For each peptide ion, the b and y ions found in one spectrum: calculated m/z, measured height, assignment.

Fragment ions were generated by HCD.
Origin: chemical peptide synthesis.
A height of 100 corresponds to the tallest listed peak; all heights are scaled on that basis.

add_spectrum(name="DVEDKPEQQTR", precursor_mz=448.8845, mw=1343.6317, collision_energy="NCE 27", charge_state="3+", ms2=[(175.12,2.0,"y1"),(215.10,20.6,"b2"),(276.17,3.0,"y2"),(344.15,0.9,"b3"),(379.69,8.3,"y6²⁺"),(404.23,5.3,"y3"),(443.74,17.8,"y7²⁺"),(501.25,22.5,"y8²⁺"),(532.28,6.2,"y4"),(565.78,100.0,"y9²⁺"),(615.31,1.5,"y10²⁺"),(661.33,3.4,"y5"),(758.38,57.7,"y6"),(886.47,0.8,"y7")])

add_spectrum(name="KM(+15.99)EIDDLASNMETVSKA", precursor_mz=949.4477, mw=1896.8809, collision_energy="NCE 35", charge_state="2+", ms2=[(218.15,80.9,"y2"),(276.14,27.1,"b2"),(305.18,100.0,"y3"),(404.25,25.6,"y4"),(405.18,18.4,"b3"),(466.72,19.1,"b8²⁺"),(505.30,34.4,"y5"),(518.26,12.4,"b4"),(633.29,22.4,"b5"),(748.32,33.1,"b6"),(765.38,11.9,"y7"),(861.40,34.6,"b7"),(932.44,21.6,"b8"),(966.46,29.5,"y9"),(1019.47,16.6,"b9"),(1037.49,18.7,"y10"),(1133.51,19.2,"b10")])

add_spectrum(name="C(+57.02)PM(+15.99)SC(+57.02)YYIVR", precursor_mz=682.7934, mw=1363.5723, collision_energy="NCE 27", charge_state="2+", ms2=[(175.12,28.4,"y1"),(258.09,22.1,"b2"),(274.19,24.3,"y2"),(387.27,24.9,"y3"),(405.13,14.4,"b3"),(437.22,1.9,"y6²⁺"),(492.16,8.5,"b4"),(550.33,32.5,"y4"),(554.25,21.6,"y8²⁺"),(602.78,100.0,"y9²⁺"),(652.19,2.4,"b5"),(713.40,34.0,"y5"),(873.43,46.9,"y6"),(960.46,93.9,"y7"),(978.32,2.5,"b7"),(1091.40,5.4,"b8"),(1107.50,29.4,"y8"),(1190.47,1.5,"b9"),(1204.55,5.9,"y9")])

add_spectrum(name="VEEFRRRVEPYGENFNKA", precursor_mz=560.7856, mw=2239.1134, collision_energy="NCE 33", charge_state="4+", ms2=[(218.15,23.5,"y2"),(229.12,15.9,"b2"),(240.13,6.7,"y4²⁺"),(297.16,3.1,"y5²⁺"),(325.18,2.9,"b7³⁺"),(332.19,10.5,"y3"),(358.21,2.3,"b8³⁺"),(401.22,43.5,"b9³⁺"),(433.57,14.5,"b10³⁺"),(479.26,16.9,"y4"),(487.27,8.1,"b7²⁺"),(487.92,18.1,"b11³⁺"),(506.93,19.0,"b12³⁺"),(527.27,2.8,"y13³⁺"),(536.80,4.0,"b8²⁺"),(549.95,55.2,"b13³⁺"),(587.96,100.0,"b14³⁺"),(593.30,21.4,"y5"),(601.33,11.6,"b9²⁺"),(628.33,8.9,"y15³⁺"),(636.98,16.4,"b15³⁺"),(649.85,4.7,"b10²⁺"),(675.00,37.3,"b16³⁺"),(712.35,7.5,"y12²⁺"),(714.36,5.0,"y17³⁺"),(717.70,4.0,"b17³⁺"),(731.38,9.7,"b11²⁺"),(759.89,14.2,"b12²⁺"),(779.37,6.0,"y7"),(824.42,28.9,"b13²⁺"),(881.44,54.5,"b14²⁺"),(954.97,4.8,"b15²⁺"),(1039.48,4.5,"y9")])

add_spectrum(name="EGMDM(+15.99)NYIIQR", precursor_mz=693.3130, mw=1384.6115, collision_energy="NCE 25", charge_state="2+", ms2=[(175.12,31.8,"y1"),(187.07,10.2,"b2"),(303.18,73.4,"y2"),(318.11,3.7,"b3"),(416.26,100.0,"y3"),(433.14,4.6,"b4"),(477.25,6.4,"y7²⁺"),(529.35,63.7,"y4"),(534.76,10.2,"y8²⁺"),(580.17,3.7,"b5"),(600.28,14.8,"y9²⁺"),(628.79,4.5,"y10²⁺"),(692.41,33.2,"y5"),(694.22,1.9,"b6"),(806.45,38.6,"y6"),(857.28,5.0,"b7"),(953.49,16.7,"y7"),(970.36,5.7,"b8"),(1068.51,20.9,"y8"),(1083.45,3.2,"b9"),(1199.55,1.4,"y9"),(1211.51,1.3,"b10"),(1256.58,0.4,"y10")])

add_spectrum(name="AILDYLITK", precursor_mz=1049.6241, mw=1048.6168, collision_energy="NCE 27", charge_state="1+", ms2=[(147.11,1.3,"y1"),(185.13,3.7,"b2"),(248.16,6.3,"y2"),(298.21,3.9,"b3"),(361.24,22.4,"y3"),(413.24,15.2,"b4"),(474.33,19.8,"y4"),(576.30,71.4,"b5"),(637.39,34.4,"y5"),(689.39,100.0,"b6"),(752.42,10.9,"y6"),(802.47,31.2,"b7"),(865.50,10.4,"y7"),(903.52,11.6,"b8"),(978.59,0.7,"y8")])

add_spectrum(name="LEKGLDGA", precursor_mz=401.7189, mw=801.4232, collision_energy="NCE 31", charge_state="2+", ms2=[(147.08,62.7,"y2"),(243.13,19.2,"b2"),(262.10,16.6,"y3"),(328.68,2.4,"b6²⁺"),(371.23,4.4,"b3"),(375.19,2.5,"y4"),(428.25,25.7,"b4"),(432.21,9.4,"y5"),(541.33,16.4,"b5"),(560.30,100.0,"y6"),(656.36,11.6,"b6"),(689.35,82.1,"y7"),(713.38,7.2,"b7")])

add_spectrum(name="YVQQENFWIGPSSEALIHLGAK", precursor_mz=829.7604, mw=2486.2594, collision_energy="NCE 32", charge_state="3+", ms2=[(147.11,7.1,"y1"),(218.15,4.7,"y2"),(263.14,26.7,"b2"),(275.17,24.3,"y3"),(388.26,21.1,"y4"),(391.20,17.9,"b3"),(411.76,2.8,"y8²⁺"),(519.80,5.7,"y10²⁺"),(525.31,64.9,"y5"),(563.32,5.1,"y11²⁺"),(611.84,48.6,"y12²⁺"),(638.40,35.3,"y6"),(640.35,63.2,"y13²⁺"),(648.30,10.6,"b5"),(696.90,17.3,"y14²⁺"),(751.48,24.5,"y7"),(762.34,8.8,"b6"),(789.94,7.9,"y15²⁺"),(822.52,36.7,"y8"),(863.47,3.6,"y16²⁺"),(909.41,31.7,"b7"),(920.49,2.8,"y17²⁺"),(951.56,17.1,"y9"),(985.01,2.4,"y18²⁺"),(1038.59,21.7,"y10"),(1095.49,12.3,"b8"),(1125.63,21.8,"y11"),(1208.57,3.6,"b9"),(1222.68,39.8,"y12"),(1265.59,2.8,"b10"),(1279.70,100.0,"y13"),(1392.78,21.8,"y14"),(1578.86,6.6,"y15"),(1725.93,1.4,"y16")])

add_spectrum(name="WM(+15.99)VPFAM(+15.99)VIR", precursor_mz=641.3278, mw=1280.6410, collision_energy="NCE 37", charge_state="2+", ms2=[(175.12,21.7,"y1"),(288.20,4.9,"y2"),(334.12,100.0,"b2"),(387.27,4.4,"y3"),(425.24,11.7,"y7²⁺"),(433.19,8.0,"b3"),(605.34,7.6,"y5"),(752.41,9.1,"y6"),(849.47,71.1,"y7"),(948.53,17.4,"y8"),(1095.57,1.9,"y9")])

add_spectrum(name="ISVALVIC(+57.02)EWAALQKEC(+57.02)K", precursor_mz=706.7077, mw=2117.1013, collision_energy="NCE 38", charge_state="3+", ms2=[(147.11,14.8,"y1"),(201.12,86.0,"b2"),(300.19,23.6,"b3"),(307.14,72.3,"y2"),(371.23,69.8,"b4"),(436.19,36.0,"y3"),(474.25,2.9,"y8²⁺"),(484.31,8.7,"b5"),(564.28,87.8,"y4"),(567.29,15.8,"y9²⁺"),(631.81,4.4,"y10²⁺"),(692.34,46.4,"y5"),(711.83,33.1,"y11²⁺"),(768.37,23.8,"y12²⁺"),(805.42,70.8,"y6"),(817.91,5.7,"y13²⁺"),(876.46,100.0,"y7"),(947.50,87.6,"y8"),(1133.58,65.9,"y9"),(1262.62,35.8,"y10"),(1422.65,37.2,"y11"),(1535.73,20.5,"y12")])

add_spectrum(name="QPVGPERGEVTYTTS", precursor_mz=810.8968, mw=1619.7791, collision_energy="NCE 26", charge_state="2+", ms2=[(106.05,2.4,"y1"),(207.10,94.0,"y2"),(226.12,9.5,"b2"),(308.15,54.2,"y3"),(325.19,26.0,"b3"),(382.21,3.7,"b4"),(471.21,22.7,"y4"),(525.27,3.5,"b10²⁺"),(572.26,19.1,"y5"),(575.80,9.9,"b11²⁺"),(648.81,19.7,"y12²⁺"),(657.33,21.1,"b12²⁺"),(671.32,4.6,"y6"),(698.34,3.6,"y13²⁺"),(707.85,34.2,"b13²⁺"),(746.87,9.6,"y14²⁺"),(758.38,26.5,"b14²⁺"),(950.47,5.7,"b9"),(1013.49,5.2,"y9"),(1049.54,17.9,"b10"),(1150.59,16.5,"b11"),(1239.59,9.3,"y11"),(1296.61,100.0,"y12"),(1313.65,18.1,"b12"),(1395.68,18.8,"y13"),(1414.70,7.4,"b13")])

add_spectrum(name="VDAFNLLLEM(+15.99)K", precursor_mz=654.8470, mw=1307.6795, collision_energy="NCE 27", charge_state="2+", ms2=[(147.11,26.5,"y1"),(215.10,98.5,"b2"),(286.14,80.3,"b3"),(294.15,32.4,"y2"),(423.19,43.7,"y3"),(536.27,77.6,"y4"),(649.36,100.0,"y5"),(660.34,16.6,"b6"),(762.44,53.0,"y6"),(876.49,86.4,"y7"),(886.50,21.1,"b8"),(1023.55,44.4,"y8"),(1094.59,61.8,"y9"),(1209.62,29.6,"y10")])

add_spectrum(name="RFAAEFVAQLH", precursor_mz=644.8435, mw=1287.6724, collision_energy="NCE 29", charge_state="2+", ms2=[(156.08,100.0,"y1"),(269.16,27.4,"y2"),(304.18,0.5,"b2"),(361.68,2.6,"b6²⁺"),(375.21,0.7,"b3"),(397.22,4.6,"y3"),(411.22,12.2,"b7²⁺"),(446.25,1.2,"b4"),(446.74,10.1,"b8²⁺"),(468.26,6.8,"y4"),(510.77,2.0,"b9²⁺"),(567.31,3.1,"b10²⁺"),(567.32,3.1,"y5"),(575.29,5.8,"b5"),(714.39,1.4,"y6"),(722.36,10.0,"b6"),(821.43,12.6,"b7"),(843.44,0.4,"y7"),(892.47,11.8,"b8"),(914.47,0.3,"y8"),(985.51,0.4,"y9"),(1020.53,26.8,"b9"),(1132.58,0.7,"y10"),(1133.61,30.0,"b10")])

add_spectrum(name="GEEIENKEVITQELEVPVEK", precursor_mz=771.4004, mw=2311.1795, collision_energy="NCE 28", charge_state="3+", ms2=[(147.11,8.6,"y1"),(187.07,20.1,"b2"),(276.16,11.5,"y2"),(316.11,21.4,"b3"),(375.22,1.6,"y3"),(407.24,1.8,"y7²⁺"),(429.20,5.2,"b4"),(465.21,4.9,"b8²⁺"),(472.28,100.0,"y4"),(514.75,4.2,"b9²⁺"),(558.24,3.4,"b5"),(571.34,29.4,"y5"),(586.31,4.5,"y10²⁺"),(621.81,8.5,"b11²⁺"),(672.28,3.5,"b6"),(685.84,4.4,"b12²⁺"),(700.39,45.6,"y6"),(750.36,16.3,"b13²⁺"),(800.38,3.9,"b7"),(813.47,52.0,"y7"),(820.96,1.6,"y14²⁺"),(871.43,1.5,"b15²⁺"),(877.98,1.8,"y15²⁺"),(929.42,19.4,"b8"),(942.50,46.5,"y16²⁺"),(942.51,46.5,"y8"),(999.04,3.9,"y17²⁺"),(1028.49,45.4,"b9"),(1063.56,1.8,"y18²⁺"),(1070.57,15.0,"y9"),(1141.57,31.0,"b10"),(1171.62,16.5,"y10"),(1242.62,7.1,"b11"),(1284.70,1.9,"y11")])